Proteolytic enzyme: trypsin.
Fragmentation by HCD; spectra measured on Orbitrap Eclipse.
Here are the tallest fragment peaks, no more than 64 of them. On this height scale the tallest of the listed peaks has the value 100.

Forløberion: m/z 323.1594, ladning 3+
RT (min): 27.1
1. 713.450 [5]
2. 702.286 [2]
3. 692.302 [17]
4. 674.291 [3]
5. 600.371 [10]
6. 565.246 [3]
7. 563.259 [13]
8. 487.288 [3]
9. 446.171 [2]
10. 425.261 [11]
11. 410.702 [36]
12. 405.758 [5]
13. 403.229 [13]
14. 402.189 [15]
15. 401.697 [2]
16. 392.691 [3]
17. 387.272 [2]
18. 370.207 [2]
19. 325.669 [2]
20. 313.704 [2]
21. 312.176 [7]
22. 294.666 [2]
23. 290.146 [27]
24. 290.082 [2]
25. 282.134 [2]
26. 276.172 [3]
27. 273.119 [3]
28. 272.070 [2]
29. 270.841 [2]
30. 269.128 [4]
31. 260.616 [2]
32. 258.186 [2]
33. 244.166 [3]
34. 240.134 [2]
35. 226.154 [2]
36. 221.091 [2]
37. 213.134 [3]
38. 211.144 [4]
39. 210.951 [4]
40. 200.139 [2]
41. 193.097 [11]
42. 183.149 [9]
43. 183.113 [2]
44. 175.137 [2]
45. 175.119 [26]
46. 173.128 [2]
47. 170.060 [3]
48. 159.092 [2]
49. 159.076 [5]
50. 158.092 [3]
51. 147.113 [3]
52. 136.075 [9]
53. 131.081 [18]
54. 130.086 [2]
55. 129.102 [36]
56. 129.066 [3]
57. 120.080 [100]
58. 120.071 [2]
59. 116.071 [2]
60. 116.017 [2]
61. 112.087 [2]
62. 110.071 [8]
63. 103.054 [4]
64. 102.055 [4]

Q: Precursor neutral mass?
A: M = (m/z − 1.00728) × 3 = 966.456 Da.

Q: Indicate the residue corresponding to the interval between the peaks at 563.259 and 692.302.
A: The distance between the peaks is 129.043, which fits the residue mass of glutamate (E), 129.043.

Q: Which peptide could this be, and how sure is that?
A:
1) FKEC[Carbamidomethyl]LDR (almost certain)

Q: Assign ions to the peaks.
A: 120.08 immonium F, 410.70 y6(2+), 290.15 y2, 175.12 y1, 692.30 y5, 402.19 y6-NH3(2+), 563.26 y4, 403.23 y3, 102.06 immonium E, 674.29 y5-H2O, 273.12 y2-NH3, 276.17 b2, 565.25 b4, 158.09 y1-NH3, 272.07 internal EC[Carbamidomethyl]-H2O, 112.09 immonium R-NH3, 401.70 y6-H2O(2+), 282.13 y4(2+), 290.08 internal EC[Carbamidomethyl]

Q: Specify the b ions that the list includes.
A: b2 and b4.

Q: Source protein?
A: N-alpha-acetyltransferase 15, NatA auxiliary subunit isoform X2 (Naa15, A0A8C2MAB8), residues 306 to 312 (not unique: other genes encoding it, 2).